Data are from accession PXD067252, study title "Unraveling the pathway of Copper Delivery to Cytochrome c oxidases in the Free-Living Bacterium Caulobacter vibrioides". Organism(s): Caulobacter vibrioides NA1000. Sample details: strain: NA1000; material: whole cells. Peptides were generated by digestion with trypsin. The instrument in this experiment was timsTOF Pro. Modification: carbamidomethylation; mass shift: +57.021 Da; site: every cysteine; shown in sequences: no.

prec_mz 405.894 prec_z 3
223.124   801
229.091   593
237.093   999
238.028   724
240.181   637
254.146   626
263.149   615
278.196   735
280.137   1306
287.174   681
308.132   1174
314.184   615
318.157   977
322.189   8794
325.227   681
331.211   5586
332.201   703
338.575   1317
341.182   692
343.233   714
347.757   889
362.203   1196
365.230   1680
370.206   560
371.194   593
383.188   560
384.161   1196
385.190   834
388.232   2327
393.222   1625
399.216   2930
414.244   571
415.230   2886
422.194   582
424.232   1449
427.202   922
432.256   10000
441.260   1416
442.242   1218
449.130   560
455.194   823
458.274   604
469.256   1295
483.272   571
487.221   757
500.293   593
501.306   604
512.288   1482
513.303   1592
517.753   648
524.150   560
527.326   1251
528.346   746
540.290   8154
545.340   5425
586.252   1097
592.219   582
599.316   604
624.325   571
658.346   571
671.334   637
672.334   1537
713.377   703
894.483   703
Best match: IAHAFMLTGVR
Assignment confidence: 99%
Not ruled out: none close
Modifications: none; Molecular formula: C55H90N16O13S; Monoisotopic mass: 1214.6594 Da; Matched intensity: 50%; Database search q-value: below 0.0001; Protein: DNA polymerase III subunit gamma/tau (dnaX, A0A0H3C6E2); Species: Caulobacter vibrioides; Neutral mass: 1214.660 Da; Order taken from the database: I1-H3, G9-R11
Annotation: 331.211 [y3], 432.256 [y4], 545.340 [y5], 894.483 [y8], 322.189 [b3], 393.222 [b4], 540.290 [b5], 671.334 [b6], 314.184 [y3-NH3], 414.244 [y4-H2O], 415.230 [y4-NH3], 527.326 [y5-H2O], 365.230 [a4]